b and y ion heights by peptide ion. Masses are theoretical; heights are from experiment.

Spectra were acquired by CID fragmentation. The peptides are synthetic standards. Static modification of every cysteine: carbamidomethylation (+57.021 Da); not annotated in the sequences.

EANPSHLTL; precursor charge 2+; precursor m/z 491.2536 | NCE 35
201.087; 9 b2 | 233.150; 24 y2 | 315.130; 14 b3 | 334.192; 27 y6^2 | 346.234; 7 y3 | 391.214; 36 y7^2 | 412.183; 3 b4 | 425.706; 100 b8^2 | 426.732; 17 y8^2 | 483.293; 37 y4 |
570.325; 7 y5 | 636.274; 3 b6 | 667.377; 100 y6 | 749.358; 10 b7 | 781.420; 29 y7 | 850.405; 26 b8

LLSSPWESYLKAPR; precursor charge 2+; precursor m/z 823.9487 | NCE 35
272.172; 15 y2 | 314.207; 2 b3 | 343.209; 29 y3 | 401.239; 3 b4 | 471.304; 19 y4 | 482.267; 3 y8^2 | 498.292; 9 b5 | 575.306; 11 y9^2 | 584.388; 19 y5 | 623.833; 90 y10^2 |
652.848; 3 b11^2 | 667.349; 44 y11^2 | 684.372; 13 b6 | 688.366; 5 b12^2 | 710.865; 100 y12^2 | 736.893; 3 b13^2 | 747.451; 16 y6 | 767.407; 18 y13^2 | 813.414; 5 b7 | 834.483; 43 y7 |
900.446; 2 b8 | 963.526; 24 y8 | 1063.510; 4 b9 | 1149.605; 16 y9 | 1176.594; 6 b10 | 1246.658; 69 y10 | 1304.688; 8 b11 | 1333.690; 7 y11 | 1375.726; 19 b12 | 1420.722; 21 y12 |
1472.778; 4 b13

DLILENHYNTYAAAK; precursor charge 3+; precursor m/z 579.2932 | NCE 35
229.118; 14 b2 | 342.202; 12 b3 | 455.286; 4 b4 | 519.754; 1 y9^2 | 556.772; 1 b9^2 | 624.335; 2 y6 | 641.297; 23 y11^2 | 688.828; 8 b11^2 | 698.372; 100 b6 | 754.381; 96 y13^2

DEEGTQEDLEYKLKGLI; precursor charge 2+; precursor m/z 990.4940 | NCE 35
374.119; 6 b3 | 430.302; 28 y4 | 431.141; 6 b4 | 532.189; 8 b5 | 543.386; 22 y5 | 596.353; 3 y10^2 | 660.247; 12 b6 | 671.481; 33 y6 | 719.304; 1 b12^2 | 724.903; 6 y12^2 |
775.427; 21 y13^2 | 789.290; 18 b7 | 803.938; 59 y14^2 | 834.545; 78 y7 | 839.894; 14 b14^2 | 868.405; 59 b15^2 | 904.317; 19 b8 | 924.947; 100 b16^2 | 932.981; 98 y16^2 | 963.587; 39 y8 |
1017.401; 17 b9 | 1076.671; 61 y9 | 1146.443; 33 b10 | 1191.698; 41 y10 | 1309.507; 31 b11 | 1320.741; 30 y11 | 1437.602; 11 b12 | 1448.800; 15 y12 | 1549.847; 2 y13 | 1550.686; 51 b13 |
1606.869; 4 y14 | 1678.781; 7 b14 | 1735.802; 1 b15

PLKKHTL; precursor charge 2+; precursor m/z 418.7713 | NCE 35
132.102; 2 y1 | 211.144; 27 b2 | 233.150; 22 y2 | 234.171; 1 b4^2 | 302.700; 8 b5^2 | 313.703; 5 y5^2 | 339.239; 18 b3 | 353.224; 100 b6^2 | 370.208; 38 y3 | 467.334; 29 b4 |
498.303; 20 y4 | 604.393; 8 b5 | 626.398; 74 y5 | 705.441; 2 b6 | 739.482; 16 y6

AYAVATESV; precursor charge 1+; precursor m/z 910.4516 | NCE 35
306.145; 5 b3 | 405.213; 7 b4 | 435.209; 5 y4 | 476.250; 16 b5 | 506.246; 18 y5 | 577.298; 16 b6 | 605.314; 19 y6 | 676.351; 11 y7 | 706.341; 100 b7 | 793.373; 68 b8 |
839.415; 1 y8

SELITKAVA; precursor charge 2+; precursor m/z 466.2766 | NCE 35
189.123; 25 y2 | 217.082; 36 b2 | 245.155; 1 y5^2 | 260.160; 3 y3 | 301.697; 2 y6^2 | 330.166; 33 b3 | 358.239; 10 y7^2 | 372.219; 6 b7^2 | 388.255; 14 y4 | 421.753; 100 b8^2 |
422.761; 2 y8^2 | 443.250; 35 b4 | 489.303; 43 y5 | 544.298; 7 b5 | 602.387; 42 y6 | 672.393; 8 b6 | 715.471; 65 y7 | 743.430; 44 b7 | 842.498; 25 b8

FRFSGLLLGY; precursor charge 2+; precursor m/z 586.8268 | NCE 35
182.081; 16 y1 | 239.103; 48 y2 | 304.177; 3 b2 | 352.187; 27 y3 | 411.237; 6 b7^2 | 451.245; 2 b3 | 465.271; 18 y4 | 467.779; 30 b8^2 | 496.290; 47 b9^2 | 538.277; 4 b4 |
578.355; 19 y5 | 595.299; 2 b5 | 635.376; 2 y6 | 708.383; 27 b6 | 821.467; 67 b7 | 869.477; 4 y8 | 934.551; 100 b8 | 991.572; 30 b9

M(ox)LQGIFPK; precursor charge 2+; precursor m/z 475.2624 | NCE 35
147.113; 3 y1 | 244.166; 45 y2 | 261.127; 30 b2 | 345.203; 2 y6^2 | 389.185; 31 b3 | 391.234; 94 y3 | 446.207; 6 b4 | 504.318; 4 y4 | 559.291; 52 b5 | 561.340; 63 y5 |
689.398; 100 y6 | 706.359; 33 b6 | 802.482; 8 y7 | 803.412; 7 b7